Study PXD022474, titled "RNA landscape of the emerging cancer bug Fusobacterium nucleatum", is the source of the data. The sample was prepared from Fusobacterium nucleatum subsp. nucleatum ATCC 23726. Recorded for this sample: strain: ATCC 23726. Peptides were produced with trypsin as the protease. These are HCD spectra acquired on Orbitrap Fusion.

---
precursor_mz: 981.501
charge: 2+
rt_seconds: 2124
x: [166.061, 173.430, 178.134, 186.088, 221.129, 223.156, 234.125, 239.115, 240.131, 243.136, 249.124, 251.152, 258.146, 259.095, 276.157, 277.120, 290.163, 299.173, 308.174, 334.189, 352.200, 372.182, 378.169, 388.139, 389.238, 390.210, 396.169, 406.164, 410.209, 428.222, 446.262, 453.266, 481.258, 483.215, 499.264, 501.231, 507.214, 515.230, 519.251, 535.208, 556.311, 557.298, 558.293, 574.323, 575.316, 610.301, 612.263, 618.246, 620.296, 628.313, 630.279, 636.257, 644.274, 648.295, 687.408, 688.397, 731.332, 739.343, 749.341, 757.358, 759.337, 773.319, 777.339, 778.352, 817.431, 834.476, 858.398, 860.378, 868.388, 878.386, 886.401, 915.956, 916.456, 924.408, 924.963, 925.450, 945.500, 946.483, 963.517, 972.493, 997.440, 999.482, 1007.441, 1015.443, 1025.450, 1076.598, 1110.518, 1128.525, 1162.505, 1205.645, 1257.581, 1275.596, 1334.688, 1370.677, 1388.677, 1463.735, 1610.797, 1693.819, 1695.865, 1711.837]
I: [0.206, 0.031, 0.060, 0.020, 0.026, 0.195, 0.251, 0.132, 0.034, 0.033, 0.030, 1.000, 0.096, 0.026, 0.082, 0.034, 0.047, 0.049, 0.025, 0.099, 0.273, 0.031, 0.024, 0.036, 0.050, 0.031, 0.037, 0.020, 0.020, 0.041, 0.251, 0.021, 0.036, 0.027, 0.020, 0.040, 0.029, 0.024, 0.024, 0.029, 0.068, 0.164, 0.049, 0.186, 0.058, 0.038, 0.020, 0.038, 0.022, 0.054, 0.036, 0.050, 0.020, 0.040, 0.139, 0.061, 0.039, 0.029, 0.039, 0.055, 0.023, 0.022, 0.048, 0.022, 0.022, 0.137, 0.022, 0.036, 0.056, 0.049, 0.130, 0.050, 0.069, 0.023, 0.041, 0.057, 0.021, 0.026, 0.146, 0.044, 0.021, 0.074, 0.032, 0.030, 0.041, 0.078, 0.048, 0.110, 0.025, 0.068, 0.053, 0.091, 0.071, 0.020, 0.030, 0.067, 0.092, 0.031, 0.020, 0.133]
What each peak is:
- 276.157: y2
- 389.238: y3
- 446.262: y4
- 574.323: y5
- 687.408: y6
- 834.476: y7
- 963.517: y8
- 1076.598: y9
- 1205.645: y10
- 1334.688: y11
- 1463.735: y12
- 1610.797: y13
- 1711.837: y14
- 924.963: y15^2
- 251.152: b2
- 352.200: b3
- 499.264: b4
- 628.313: b5
- 757.358: b6
- 886.401: b7
- 999.482: b8
- 1128.525: b9
- 1275.596: b10
- 1388.677: b11
- 258.146: y2-18
- 556.311: y5-18
- 557.298: y5-17
- 945.500: y8-18
- 946.483: y8-17
- 915.956: y15-18^2
- 334.189: b3-18
- 481.258: b4-18
- 610.301: b5-18
- 739.343: b6-18
- 868.388: b7-18
- 1110.518: b9-18
- 1257.581: b10-18
- 1370.677: b11-18
- 223.156: a2
- 858.398: a7
- 972.493: parent-18^2
- 186.088: int(QG)
- 221.129: int(TF-28)
- 239.115: int(HT)
- 243.136: int(EI)
- 249.124: int(TF)
- 259.095: int(EE)
- 277.120: int(FE)
- 299.173: int(IQG)
- 378.169: int(TFE)
- 388.139: int(EEE)
- 406.164: int(FEE)
- 507.214: int(TFEE)
- 515.230: int(HTFE)
- 519.251: int(EIEF)
- 535.208: int(FEEE)
- 916.456: y15-18^2 13C
Top hit: LHTFEEEIEFIQGLEK
P(correct): 99%
Could also be: none close
Modifications: none
Chemical formula: C90H136N20O29
Calculated monoisotopic mass: 1960.9782 Da
Cleavages seen: 14 of 15
From protein: glycerophosphodiester phosphodiesterase (glpQ, D5REY0)
Protein positions: 139-154
Species: Fusobacterium nucleatum